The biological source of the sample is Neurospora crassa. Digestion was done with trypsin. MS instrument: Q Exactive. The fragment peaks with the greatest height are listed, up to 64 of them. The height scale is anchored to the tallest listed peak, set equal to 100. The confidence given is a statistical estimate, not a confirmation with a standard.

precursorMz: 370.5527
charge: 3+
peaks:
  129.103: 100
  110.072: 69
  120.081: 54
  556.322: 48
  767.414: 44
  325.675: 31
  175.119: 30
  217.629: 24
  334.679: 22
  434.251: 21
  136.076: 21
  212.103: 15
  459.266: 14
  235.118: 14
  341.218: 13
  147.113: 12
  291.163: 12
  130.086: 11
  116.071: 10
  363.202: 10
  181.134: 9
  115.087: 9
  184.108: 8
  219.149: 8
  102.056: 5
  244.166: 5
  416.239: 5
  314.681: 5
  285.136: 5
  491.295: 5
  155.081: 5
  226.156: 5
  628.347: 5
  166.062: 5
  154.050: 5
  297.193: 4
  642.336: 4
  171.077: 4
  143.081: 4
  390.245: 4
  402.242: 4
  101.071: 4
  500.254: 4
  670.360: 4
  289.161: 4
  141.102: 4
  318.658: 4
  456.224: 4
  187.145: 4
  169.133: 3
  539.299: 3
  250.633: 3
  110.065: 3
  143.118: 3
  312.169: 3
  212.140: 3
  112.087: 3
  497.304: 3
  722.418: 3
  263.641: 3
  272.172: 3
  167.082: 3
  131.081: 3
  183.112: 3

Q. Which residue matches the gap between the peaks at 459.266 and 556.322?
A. Delta = 97.056; match: proline (P) (residue mass 97.053).

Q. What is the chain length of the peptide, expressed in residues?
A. The peptide has 10 residues.

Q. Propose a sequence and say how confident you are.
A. ITKPNPGLNR
Posterior probability: 99%

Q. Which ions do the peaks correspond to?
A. {"175.12": "y(1)", "289.16": "y(2)", "402.24": "y(3)", "459.27": "y(4)", "556.32": "y(5)", "670.36": "y(6)", "767.41": "y(7)", "187.15": "a(2)", "112.09": "imm(R-NH3)"}

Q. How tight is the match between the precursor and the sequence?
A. The calculated m/z is 370.5524, so the error is +0.9 ppm.

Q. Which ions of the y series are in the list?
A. y1, y2, y3, y4, y5, y6 and y7.

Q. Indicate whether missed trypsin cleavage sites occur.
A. None present.